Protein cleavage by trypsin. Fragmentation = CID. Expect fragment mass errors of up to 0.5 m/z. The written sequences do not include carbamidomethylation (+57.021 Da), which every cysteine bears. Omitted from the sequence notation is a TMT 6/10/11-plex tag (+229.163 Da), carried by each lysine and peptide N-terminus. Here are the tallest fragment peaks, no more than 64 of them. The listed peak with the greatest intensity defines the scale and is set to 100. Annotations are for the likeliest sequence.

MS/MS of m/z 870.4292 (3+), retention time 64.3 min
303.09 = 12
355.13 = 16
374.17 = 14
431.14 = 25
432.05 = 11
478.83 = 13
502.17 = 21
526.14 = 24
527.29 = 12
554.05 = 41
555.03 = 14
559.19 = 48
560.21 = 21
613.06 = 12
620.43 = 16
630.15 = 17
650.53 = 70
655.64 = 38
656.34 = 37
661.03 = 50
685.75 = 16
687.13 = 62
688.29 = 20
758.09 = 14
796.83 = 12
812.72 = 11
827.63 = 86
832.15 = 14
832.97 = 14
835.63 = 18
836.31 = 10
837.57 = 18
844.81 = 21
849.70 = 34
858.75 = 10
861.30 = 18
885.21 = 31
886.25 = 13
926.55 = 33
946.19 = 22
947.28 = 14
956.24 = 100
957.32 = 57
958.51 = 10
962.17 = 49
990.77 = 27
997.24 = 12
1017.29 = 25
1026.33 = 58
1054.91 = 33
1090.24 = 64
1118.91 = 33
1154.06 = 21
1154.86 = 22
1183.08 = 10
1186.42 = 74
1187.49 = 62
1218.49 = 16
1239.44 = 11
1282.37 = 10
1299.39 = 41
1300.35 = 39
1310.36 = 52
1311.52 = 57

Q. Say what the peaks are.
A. 303.09: y3; 431.14: y5; 502.17: y6; 559.19: y7; 560.21: y7 isotope; 613.06: y8-NH3; 630.15: y8; 650.53: y17 2+; 685.75: y18 2+; 687.13: y9; 688.29: y9 isotope; 758.09: y10; 796.83: b15 2+; 827.63: y20 2+; 832.15: b16 2+; 861.30: b17 2+; 885.21: b7; 886.25: b7 isotope; 926.55: b18 2+; 946.19: y12; 947.28: y12 isotope; 956.24: b8; 957.32: b8 isotope; 962.17: b19 2+; 990.77: b20 2+; 1017.29: y13; 1026.33: b21 2+; 1054.91: b22 2+; 1090.24: b23 2+; 1118.91: b24 2+; 1154.06: b25 2+; 1239.44: b10; 1282.37: y17-NH3 or a11; 1299.39: y17; 1300.35: y17 isotope; 1310.36: b11

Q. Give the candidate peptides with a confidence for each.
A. GASDPEVAPWAPGGAAGMAGAGAGAGAR [confident]

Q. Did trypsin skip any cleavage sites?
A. No.

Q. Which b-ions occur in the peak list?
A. b7, b8, b10, b11, b15, b16, b17, b18, b19, b20, b21, b22, b23, b24 and b25.

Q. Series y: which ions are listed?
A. y3, y5, y6, y7, y8, y9, y10, y12, y13, y17, y18 and y20.